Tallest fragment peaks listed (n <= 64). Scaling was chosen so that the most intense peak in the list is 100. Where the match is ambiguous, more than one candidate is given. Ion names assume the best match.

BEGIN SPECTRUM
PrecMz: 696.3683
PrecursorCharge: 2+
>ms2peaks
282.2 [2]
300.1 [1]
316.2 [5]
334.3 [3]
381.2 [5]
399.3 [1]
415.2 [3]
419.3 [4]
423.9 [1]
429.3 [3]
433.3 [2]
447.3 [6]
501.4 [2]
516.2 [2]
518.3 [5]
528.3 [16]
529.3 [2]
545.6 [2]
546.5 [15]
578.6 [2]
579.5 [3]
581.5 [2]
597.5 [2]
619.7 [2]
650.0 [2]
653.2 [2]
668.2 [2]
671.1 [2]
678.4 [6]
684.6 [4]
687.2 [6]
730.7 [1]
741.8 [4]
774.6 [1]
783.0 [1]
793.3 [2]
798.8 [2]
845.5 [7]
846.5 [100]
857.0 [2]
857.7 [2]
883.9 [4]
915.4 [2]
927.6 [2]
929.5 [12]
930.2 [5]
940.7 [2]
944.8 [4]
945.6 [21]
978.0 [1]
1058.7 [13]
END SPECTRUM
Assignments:
y7	846.5
y8 +V	945.6
y9 +I	1058.7
y10++ +V	579.5
b3 +FSV	334.3
b4 +I	447.3
b5 +V	546.5
b3-H2O	316.2
b4-H2O	429.3
b5-H2O	528.3
a4	419.3
b5-H2O 13C	529.3
Putative peptide: FSVIVPTYNSEK[+8.0142] (0.85)
PTMs: a heavy SILAC label on K12; Elemental formula: C58[13C]6H98N12[15N]2O20; Theoretical neutral mass: 1390.7224 Da; Error: -0.2 ppm; Explained intensity: 63%; Backbone bonds with an ion: 4 of 11; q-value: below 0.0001; Protein's organism: Staphylococcus aureus; Neutral mass: 1390.722 Da

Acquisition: organism=Staphylococcus aureus subsp. aureus str. Newman. For digestion, trypsin was used. Fragment tolerance: 0.5 m/z.